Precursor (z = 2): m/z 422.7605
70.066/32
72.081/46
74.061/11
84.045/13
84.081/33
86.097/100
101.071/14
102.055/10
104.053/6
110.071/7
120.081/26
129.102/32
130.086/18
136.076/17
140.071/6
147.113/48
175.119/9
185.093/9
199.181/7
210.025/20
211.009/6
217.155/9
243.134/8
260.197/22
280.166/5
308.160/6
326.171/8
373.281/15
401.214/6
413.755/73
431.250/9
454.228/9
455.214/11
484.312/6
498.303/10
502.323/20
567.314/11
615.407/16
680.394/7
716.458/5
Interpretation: QTLEILK
Confidence: low, 50%
Lower-ranked matches: QTIELLK (low, 50%)
Fragment assignments for the first candidate: y1 at 147.113 | y2 at 260.197 | y3 at 373.281 | y4 at 502.323 | y5 at 615.407 | y6 at 716.458 | y1-H2O at 129.102 | y1-NH3 at 130.086 | y4-H2O at 484.312 | b3-NH3 at 326.171 | b4-H2O at 454.228 | b4-NH3 at 455.214 | b5-H2O at 567.314 | b6-H2O at 680.394 | a1 at 101.071 | prec-H2O 2+ at 413.755 | int. LE at 243.134 | imm T at 74.061 | imm E-H2O at 84.045 | imm K-NH3 at 84.081 | imm L/I at 86.097 | imm E at 102.055

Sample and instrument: Taxon: Homo sapiens. Digestion enzyme: trypsin. Which instrument and fragmentation? Q Exactive and HCD.